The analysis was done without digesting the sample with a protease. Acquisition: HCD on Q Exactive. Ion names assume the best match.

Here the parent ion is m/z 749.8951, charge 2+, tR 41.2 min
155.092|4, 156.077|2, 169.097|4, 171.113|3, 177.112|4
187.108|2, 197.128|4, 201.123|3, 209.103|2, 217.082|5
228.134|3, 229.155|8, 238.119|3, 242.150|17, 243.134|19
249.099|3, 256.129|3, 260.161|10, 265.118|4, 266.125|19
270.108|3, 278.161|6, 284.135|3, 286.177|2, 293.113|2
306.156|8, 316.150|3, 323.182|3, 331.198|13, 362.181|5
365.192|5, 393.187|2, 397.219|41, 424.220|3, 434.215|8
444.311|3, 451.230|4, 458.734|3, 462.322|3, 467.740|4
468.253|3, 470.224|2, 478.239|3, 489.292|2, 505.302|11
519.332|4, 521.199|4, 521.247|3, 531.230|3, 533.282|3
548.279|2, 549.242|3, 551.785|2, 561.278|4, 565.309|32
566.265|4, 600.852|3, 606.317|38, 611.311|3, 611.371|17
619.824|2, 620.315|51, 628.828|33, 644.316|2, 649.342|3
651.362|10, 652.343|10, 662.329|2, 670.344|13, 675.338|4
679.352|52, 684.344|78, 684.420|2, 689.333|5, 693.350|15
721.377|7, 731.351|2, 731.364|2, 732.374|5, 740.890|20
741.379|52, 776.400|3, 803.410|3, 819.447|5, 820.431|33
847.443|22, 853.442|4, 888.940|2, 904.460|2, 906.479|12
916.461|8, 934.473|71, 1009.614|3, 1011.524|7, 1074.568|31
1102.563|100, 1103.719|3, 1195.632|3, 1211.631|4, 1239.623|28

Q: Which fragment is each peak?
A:
PA internal	169.097
SL internal	201.123
AH internal	209.103
PAS-H2O internal	238.119
y2-H2O+	242.150
y2-NH3+	243.134
PAS internal	256.129
y2+	260.161
HQ internal	266.125
PAH internal	306.156
b3+	365.192
SPAH internal	393.187
y3+	397.219
b8++	424.220
PAHQ internal	434.215
y4-NH3+	451.230
b9-H2O++	458.734
b9++	467.740
y4+	468.253
y5-NH3+	548.279
b5-NH3+	549.242
b11++	551.785
PASPAH internal	561.278
y5+	565.309
b5+	566.265
b12-H2O++	611.311
b12++	620.315
y6+	652.343
b6-NH3+	662.329
b13-H2O++	675.338
b6+	679.352
b13++	684.344
precursor-H2O++	740.890
precursor-NH3++	741.379
b7+	776.400
y8-NH3+	803.410
a8+	819.447
y8+	820.431
b8+	847.443
a9+	906.479
b9-H2O+	916.461
b9+	934.473
a11+	1074.568
b11+	1102.563
a12+	1211.631
b12+	1239.623

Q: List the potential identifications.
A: [Gln->pyro-Glu]-QPRNSLPASPAHQL (secure, 99%)

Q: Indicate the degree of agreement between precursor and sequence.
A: Since the calculated m/z is 749.8917, the error works out to +4.5 ppm.

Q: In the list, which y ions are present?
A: y2, y3, y4, y5, y6 and y8.

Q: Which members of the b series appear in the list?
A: b3, b5, b6, b7, b8, b9, b11, b12 and b13.